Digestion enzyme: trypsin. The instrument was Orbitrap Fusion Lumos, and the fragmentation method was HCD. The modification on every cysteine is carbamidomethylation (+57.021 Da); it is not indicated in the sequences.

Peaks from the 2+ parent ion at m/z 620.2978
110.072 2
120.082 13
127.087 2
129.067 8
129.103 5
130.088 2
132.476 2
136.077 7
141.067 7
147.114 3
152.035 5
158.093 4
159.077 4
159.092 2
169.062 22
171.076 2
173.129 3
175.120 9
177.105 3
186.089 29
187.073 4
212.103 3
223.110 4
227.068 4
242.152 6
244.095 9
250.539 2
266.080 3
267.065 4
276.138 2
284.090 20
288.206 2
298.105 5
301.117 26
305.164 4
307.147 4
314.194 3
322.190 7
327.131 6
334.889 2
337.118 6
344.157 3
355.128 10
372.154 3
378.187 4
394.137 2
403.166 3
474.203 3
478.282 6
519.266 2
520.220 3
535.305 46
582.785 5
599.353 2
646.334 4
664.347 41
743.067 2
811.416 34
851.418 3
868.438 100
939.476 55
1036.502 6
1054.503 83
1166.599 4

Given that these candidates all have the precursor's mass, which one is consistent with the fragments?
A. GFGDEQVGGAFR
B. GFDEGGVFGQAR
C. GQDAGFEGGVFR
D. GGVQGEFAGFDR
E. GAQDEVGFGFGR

Answer: C (GQDAGFEGGVFR). Number of matched b and y ions: 2 for A, 1 for B, 12 for C, 1 for D and 4 for E.

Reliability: 99%
Assigned peaks: 175.12 is y1, 322.19 is y2, 478.28 is y4, 535.31 is y5, 664.35 is y6, 811.42 is y7, 868.44 is y8, 939.48 is y9, 1054.50 is y10, 186.09 is b2, 301.12 is b3, 372.15 is b4, 305.16 is y2-NH3, 646.33 is y6-H2O, 851.42 is y8-NH3, 1036.50 is y10-H2O, 582.79 is y11-H2O++, 169.06 is b2-NH3, 284.09 is b3-NH3, 355.13 is b4-NH3, 158.09 is a2, 344.16 is a4, 129.07 is internal-AG, 159.08 is internal-DA-CO, 187.07 is internal-DA, 244.10 is internal-QD, 276.14 is internal-AGF, 120.08 is imm F